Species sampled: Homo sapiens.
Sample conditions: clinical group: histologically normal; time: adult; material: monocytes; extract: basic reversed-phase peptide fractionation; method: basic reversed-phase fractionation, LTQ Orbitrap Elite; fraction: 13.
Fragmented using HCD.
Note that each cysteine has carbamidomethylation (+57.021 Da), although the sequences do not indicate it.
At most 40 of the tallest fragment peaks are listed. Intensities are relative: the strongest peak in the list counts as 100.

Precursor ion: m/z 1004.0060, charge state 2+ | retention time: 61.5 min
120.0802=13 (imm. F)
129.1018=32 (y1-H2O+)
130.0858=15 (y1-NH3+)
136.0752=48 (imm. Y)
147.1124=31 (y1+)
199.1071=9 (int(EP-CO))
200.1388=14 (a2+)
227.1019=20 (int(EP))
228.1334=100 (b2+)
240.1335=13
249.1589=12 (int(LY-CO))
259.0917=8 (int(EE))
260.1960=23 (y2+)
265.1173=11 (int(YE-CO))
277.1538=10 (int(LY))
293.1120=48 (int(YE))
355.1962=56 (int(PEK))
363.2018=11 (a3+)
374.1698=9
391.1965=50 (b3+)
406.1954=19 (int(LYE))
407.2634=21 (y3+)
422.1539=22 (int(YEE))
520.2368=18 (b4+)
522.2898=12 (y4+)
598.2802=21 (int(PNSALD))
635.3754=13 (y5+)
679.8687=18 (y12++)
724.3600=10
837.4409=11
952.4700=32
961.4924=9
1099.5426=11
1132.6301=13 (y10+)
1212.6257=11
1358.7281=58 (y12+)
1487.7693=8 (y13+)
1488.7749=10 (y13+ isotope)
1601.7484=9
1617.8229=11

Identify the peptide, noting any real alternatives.
[Carbamyl]-ALYEEPEKPNSALDFLK (99%)

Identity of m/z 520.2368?
m/z 520.2368 is b4+: the first 4 residues (ALYE), charge 1+.